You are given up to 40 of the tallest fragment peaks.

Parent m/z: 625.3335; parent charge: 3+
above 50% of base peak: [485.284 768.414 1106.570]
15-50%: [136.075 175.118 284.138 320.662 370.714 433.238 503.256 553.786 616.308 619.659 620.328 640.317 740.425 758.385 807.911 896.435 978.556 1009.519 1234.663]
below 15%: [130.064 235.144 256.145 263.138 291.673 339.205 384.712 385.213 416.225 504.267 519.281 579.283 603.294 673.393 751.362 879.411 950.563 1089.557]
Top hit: RLSQPWPLQQHSGPSR, 0.99
Modified residues: none
Formula: C82H128N28O23
Calculated monoisotopic mass: 1872.9707 Da
Precursor mass error: +4.2 ppm
Intensity explained: 73%
Backbone bonds with an ion: 9 of 15
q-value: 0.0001
Protein match: Latent-transforming growth factor beta-binding protein 2 (Ltbp2, O08999)
Species: Mus musculus
Neutral mass: 1872.979 Da
Peak labels:
y1 175.118
y4 416.225
y5 503.256
y6 640.317
y6 2+ 320.662
y8 896.435
y9 1009.519
y10 1106.570
y10 2+ 553.786
b4 485.284
b5 2+ 291.673
b6 768.414
b6 2+ 384.712
b7 2+ 433.238
b8 978.556
b10 1234.663
y8-NH3 879.411
a6 740.425
a8 950.563
parent-NH3 3+ 619.659
internal PW-CO 256.145
internal PW 284.138
internal PLQ 339.205
b6 2+ M+1 385.213

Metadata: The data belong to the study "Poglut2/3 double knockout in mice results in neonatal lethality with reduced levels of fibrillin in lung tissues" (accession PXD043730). The analysed material came from Mus musculus. Cleavage enzyme: trypsin. MS2 spectra: HCD, acquired on Q Exactive.